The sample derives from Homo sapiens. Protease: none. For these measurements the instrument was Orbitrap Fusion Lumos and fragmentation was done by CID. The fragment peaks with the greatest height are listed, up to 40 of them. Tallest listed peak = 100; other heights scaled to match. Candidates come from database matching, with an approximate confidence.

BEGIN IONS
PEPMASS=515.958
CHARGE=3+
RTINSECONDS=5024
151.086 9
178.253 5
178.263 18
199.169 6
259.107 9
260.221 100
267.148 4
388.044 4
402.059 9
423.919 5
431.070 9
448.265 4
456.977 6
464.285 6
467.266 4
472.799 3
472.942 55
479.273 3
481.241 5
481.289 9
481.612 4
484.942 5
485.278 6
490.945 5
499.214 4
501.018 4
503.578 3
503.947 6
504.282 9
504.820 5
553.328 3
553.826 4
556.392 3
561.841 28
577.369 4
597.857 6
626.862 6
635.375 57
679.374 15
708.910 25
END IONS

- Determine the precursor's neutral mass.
  The calculation (m/z − 1.00728) × 3 returns 1544.852 Da.

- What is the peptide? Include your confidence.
  1. [+42.0106]-SFFNFRKIFKLG [almost certain, 99%]

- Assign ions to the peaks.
  b2-H2O at 259.107, y10+++ at 423.919, y4 at 464.285, y11+++ at 472.942, y8++ at 504.820, y9-NH3++ at 553.328, y9-NH3++ 13C at 553.826, y9++ at 561.841, y5 at 577.369, y10-NH3++ at 626.862, y10++ at 635.375, b10++ at 679.374, y11++ at 708.910